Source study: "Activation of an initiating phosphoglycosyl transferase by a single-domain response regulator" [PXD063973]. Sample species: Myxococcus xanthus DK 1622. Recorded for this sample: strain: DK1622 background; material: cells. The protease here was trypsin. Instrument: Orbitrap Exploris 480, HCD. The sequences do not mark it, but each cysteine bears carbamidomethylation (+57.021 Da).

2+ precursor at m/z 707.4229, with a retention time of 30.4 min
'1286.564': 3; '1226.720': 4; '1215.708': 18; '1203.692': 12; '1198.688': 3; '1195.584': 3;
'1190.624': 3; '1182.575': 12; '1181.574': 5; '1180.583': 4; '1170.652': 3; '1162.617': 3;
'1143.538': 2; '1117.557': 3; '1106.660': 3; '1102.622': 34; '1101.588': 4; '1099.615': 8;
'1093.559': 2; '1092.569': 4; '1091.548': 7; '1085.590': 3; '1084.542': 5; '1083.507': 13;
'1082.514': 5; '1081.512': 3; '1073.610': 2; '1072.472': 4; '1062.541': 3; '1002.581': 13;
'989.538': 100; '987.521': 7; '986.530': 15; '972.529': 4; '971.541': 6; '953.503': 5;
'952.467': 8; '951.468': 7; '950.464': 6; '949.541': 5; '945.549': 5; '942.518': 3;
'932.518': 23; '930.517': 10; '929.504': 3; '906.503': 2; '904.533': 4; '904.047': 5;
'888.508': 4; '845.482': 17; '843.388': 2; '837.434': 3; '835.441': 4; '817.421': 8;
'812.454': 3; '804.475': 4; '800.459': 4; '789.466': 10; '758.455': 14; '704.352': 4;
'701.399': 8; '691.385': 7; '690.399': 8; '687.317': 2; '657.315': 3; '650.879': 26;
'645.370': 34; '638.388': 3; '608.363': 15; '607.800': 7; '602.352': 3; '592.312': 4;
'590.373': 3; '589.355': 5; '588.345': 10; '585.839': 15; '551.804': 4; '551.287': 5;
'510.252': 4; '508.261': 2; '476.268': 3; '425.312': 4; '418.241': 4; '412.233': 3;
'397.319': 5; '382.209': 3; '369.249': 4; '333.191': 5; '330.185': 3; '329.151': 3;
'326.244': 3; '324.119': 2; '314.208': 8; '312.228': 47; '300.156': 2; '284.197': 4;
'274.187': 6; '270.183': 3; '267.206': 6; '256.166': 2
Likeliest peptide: VVLIGSSLGGLTAAR - 0.99
Theoretical neutral mass: 1412.8351 Da
Error: -2.7 ppm
Protein: Esterase (MXAN_7013, Q1CWU7)
Protein positions: 77-91
Observed mass: 1412.831 Da
Peak assignments: internal-LIG (284.197), b(3) (312.228), internal-VLI (326.244), a(4) (397.319), y(4) (418.241), b(4) (425.312), y(6) (588.345), y(13) 2+ (608.363), b(7)-H2O (638.388), y(7) (645.370), y(8) (758.455), y(9) (845.482), y(10) (932.518), y(11) (989.538), y(12)-NH3 (1085.590), y(12) (1102.622), y(13)-NH3 (1198.688), y(13) (1215.708)
Probable second peptide in the scan: TLVLGEVGLAGEVR [z=2] - y(2) (274.187), b(3) (314.208), y(7) (701.399), y(8) (800.459), y(9) (929.504), y(10) (986.530), y(11) (1099.615)